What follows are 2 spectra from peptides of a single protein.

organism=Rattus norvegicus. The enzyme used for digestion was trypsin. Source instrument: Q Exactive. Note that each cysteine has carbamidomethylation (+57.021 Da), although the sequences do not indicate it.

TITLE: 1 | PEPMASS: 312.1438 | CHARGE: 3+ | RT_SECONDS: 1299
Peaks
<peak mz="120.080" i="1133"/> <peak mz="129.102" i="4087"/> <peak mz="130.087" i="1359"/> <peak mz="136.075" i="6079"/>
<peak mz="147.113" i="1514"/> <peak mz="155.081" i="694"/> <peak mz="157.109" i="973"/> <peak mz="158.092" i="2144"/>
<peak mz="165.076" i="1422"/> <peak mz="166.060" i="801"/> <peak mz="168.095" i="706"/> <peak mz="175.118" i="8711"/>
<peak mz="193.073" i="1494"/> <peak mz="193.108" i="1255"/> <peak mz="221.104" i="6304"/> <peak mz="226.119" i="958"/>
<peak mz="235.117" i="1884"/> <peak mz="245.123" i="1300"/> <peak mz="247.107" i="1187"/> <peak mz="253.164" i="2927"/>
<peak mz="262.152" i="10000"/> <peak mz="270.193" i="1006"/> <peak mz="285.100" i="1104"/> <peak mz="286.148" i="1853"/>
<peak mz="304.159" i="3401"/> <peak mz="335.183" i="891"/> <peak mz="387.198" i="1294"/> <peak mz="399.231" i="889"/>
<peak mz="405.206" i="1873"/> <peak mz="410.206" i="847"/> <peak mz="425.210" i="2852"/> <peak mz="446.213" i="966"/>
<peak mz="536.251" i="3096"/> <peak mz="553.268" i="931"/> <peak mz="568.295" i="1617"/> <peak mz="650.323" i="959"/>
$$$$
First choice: M(+15.99)HPQYSR (0.99)
Peak labels:
175.118 → y1
262.152 → y2
425.210 → y3
553.268 → y4
650.323 → y5
285.100 → b2
157.109 → y1-H2O
158.092 → y1-NH3
245.123 → y2-NH3
536.251 → y4-NH3
221.104 → b2-CH4SO
446.213 → b4-CH4SO
226.119 → PQ internal
235.117 → HP internal
136.075 → immonium Y

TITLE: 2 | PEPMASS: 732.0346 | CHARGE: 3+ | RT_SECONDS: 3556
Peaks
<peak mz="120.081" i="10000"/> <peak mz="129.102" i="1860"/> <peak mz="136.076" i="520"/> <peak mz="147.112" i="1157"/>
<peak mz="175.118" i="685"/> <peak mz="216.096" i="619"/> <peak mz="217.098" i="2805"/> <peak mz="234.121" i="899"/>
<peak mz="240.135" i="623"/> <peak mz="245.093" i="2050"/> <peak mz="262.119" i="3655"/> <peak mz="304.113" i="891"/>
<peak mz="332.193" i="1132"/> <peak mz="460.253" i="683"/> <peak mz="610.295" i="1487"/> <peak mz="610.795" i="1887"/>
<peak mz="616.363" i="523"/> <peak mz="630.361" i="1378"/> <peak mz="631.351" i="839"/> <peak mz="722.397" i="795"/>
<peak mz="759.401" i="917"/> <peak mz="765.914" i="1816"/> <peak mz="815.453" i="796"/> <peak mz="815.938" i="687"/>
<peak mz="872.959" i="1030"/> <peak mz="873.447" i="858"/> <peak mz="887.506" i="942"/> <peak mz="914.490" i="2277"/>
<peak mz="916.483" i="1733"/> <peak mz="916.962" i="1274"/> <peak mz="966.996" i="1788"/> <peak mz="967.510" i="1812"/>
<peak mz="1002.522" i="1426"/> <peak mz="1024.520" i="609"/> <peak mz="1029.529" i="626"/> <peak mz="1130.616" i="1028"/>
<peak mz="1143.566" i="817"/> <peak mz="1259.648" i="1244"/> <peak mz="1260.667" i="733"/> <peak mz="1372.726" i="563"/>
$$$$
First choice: FNTSDVSAIEKDKEGIQNAK (0.99)
Peak labels:
147.112 → y1
332.193 → y3
460.253 → y4
630.361 → y6
759.401 → y7
887.506 → y8
1002.522 → y9
1130.616 → y10
1259.648 → y11
1372.726 → y12
722.397 → y13++
765.914 → y14++
815.453 → y15++
872.959 → y16++
916.483 → y17++
966.996 → y18++
262.119 → b2
1024.520 → b19++
129.102 → y1-H2O
245.093 → b2-NH3
234.121 → a2
216.096 → NT internal
304.113 → TSD internal
120.081 → immonium F

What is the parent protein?
Hexokinase-1 (Hk1, P05708).

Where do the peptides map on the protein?
FNTSDVSAIEKDKEGIQNAK (334-353), MHPQYSR (419-425).

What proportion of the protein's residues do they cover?
That is 27 of 918 residues, so 3%.